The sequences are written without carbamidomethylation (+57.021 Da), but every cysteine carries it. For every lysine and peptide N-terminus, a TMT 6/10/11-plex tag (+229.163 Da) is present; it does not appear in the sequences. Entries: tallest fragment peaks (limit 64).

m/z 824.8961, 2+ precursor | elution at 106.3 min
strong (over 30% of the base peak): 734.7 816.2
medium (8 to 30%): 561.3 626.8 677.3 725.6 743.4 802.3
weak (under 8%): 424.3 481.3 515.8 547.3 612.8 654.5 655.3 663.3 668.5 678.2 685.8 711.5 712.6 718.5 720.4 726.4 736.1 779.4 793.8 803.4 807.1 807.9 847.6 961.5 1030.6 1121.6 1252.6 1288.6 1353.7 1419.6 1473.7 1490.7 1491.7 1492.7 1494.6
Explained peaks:
  802.3 y6
  1288.6 y8
  718.5 b2
  847.6 b3
  961.5 b4
  1121.6 b5
  561.3 b5^2
  1252.6 b6
  626.8 b6^2
  1353.7 b7
  677.3 b7^2
  734.7 b8^2
  725.6 b8-H2O^2
  816.2 precursor-H2O^2
  803.4 y6 M+1
Best hit: MKENCMTNY
Reliability: secure, 99%
Theoretical neutral mass: 1647.7825 Da
Precursor error: -2.9 ppm
Explained intensity: 73%
Cleavages seen: 8 of 8
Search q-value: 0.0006
Source protein: Sulfotransferase 1A1 (Sult1a1, P17988)
Residues: 228-236
Taxon: Rattus norvegicus
Measured neutral mass: 1647.778 Da
Specificity: one end was not made by the enzyme
Order taken from the database: none

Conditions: Origin (species): Rattus norvegicus. Sample conditions: strain: Han Wistar (RjHan:WI); time: 12 weeks on diet; diet: CDAA and CSAA animals mixed in one TMT plex. Cleavage enzyme: trypsin. Precursors were fragmented using CID; instrument: Orbitrap Fusion Lumos. Low-resolution MS/MS; allow 0.5 m/z on fragment masses.